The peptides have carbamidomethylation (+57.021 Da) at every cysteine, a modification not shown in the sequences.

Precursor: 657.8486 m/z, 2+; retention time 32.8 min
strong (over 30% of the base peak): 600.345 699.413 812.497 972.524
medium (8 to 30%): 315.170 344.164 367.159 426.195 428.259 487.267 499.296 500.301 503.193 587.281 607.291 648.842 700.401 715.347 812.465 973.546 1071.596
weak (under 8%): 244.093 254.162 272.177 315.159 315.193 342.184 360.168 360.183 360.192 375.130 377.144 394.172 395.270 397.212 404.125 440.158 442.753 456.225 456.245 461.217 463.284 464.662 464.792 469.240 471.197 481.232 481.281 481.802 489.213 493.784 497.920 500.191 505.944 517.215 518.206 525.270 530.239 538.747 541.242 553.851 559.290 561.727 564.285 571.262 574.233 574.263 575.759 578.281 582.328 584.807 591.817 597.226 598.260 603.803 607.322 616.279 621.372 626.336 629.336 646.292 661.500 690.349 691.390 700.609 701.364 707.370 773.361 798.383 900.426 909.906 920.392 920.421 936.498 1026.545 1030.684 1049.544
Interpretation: GADVCIVTAGVPR
Posterior probability: 0.99
Modified residues: only the fixed ones
Theoretical neutral mass: 1313.6762 Da
Intensity explained: 51%
Bonds covered: 9 of 12
Cleavage: one end was not made by the enzyme
Identified fragments:
m/z 244.093: b3
m/z 254.162: y2-H2O
m/z 272.177: y2
m/z 375.130: internal DVC
m/z 428.259: y4
m/z 499.296: y5
m/z 503.193: b5
m/z 582.328: y6-H2O
m/z 584.807: y11-H2O(2+)
m/z 598.260: b6-H2O
m/z 600.345: y6
m/z 616.279: b6
m/z 629.336: y12(2+)
m/z 648.842: prec-H2O(2+)
m/z 699.413: y7
m/z 715.347: b7
m/z 798.383: b8-H2O
m/z 812.497: y8
m/z 972.524: y9
m/z 1071.596: y10

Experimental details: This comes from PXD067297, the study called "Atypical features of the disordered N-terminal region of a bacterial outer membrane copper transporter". Organism of origin: Caulobacter vibrioides NA1000. Sample conditions: strain: NA1000; medium: PYE. The digestion used trypsin. MS instrument: timsTOF Pro.